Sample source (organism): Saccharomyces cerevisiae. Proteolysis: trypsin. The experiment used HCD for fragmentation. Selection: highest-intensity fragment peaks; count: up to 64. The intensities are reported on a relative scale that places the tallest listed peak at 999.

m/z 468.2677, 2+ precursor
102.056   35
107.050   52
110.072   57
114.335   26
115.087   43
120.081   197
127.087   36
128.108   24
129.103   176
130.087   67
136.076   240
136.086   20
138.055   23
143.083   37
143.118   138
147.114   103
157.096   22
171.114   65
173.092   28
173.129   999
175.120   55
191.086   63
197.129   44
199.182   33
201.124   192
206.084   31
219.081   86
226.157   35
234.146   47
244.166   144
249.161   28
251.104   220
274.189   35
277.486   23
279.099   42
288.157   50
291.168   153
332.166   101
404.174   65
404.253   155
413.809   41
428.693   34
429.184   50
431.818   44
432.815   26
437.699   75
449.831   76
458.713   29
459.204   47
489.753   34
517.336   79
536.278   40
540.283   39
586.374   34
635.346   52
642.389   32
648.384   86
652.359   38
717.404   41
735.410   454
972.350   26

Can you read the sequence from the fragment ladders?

Neutral precursor mass: 934.521 Da, from m/z 468.2677 at charge 2+.

Reading from the C-terminal end, the y series starts at water plus a proton (19.018):
y1 147.114: +128.096 = K
y2 234.146: +87.032 = S
y3 291.168: +57.022 = G
y4 404.253: +113.085 = L/I
y5 517.336: +113.083 = L/I
y6 648.384: +131.048 = M
y7 735.410: +87.026 = S
What is left from the last y ion to MH+: 200.12 = possibly L/I + S, or T + V (order not shown)

In the b series, reading runs from the N-terminus and begins at a proton (1.007):
b2 201.124: +200.117 = possibly L/I + S, or T + V (order not shown)
b3 288.157: +87.033 = S

These steps get as far as <gap 200.117>SMLLGSK, leaving the gaps open. Mass does not tell L from I, so L stands for either.

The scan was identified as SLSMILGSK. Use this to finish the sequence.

SL accounts for the 200.117 gap (calc. 200.116).
The whole peptide comes to 934.516 Da, against 934.521 measured.

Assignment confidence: 99%
What each peak is: 173.129: a2, 735.410: y7, 201.124: b2, 129.103: y1-H2O, 404.253: y4, 291.168: y3, 143.118: internal LG-CO, 147.114: y1, 332.166: internal LSM, 219.081: internal SM, 648.384: y6, 517.336: y5, 130.087: y1-NH3, 171.114: internal LG, 191.086: internal SM-CO, 288.157: b3, 234.146: y2, 717.404: y7-H2O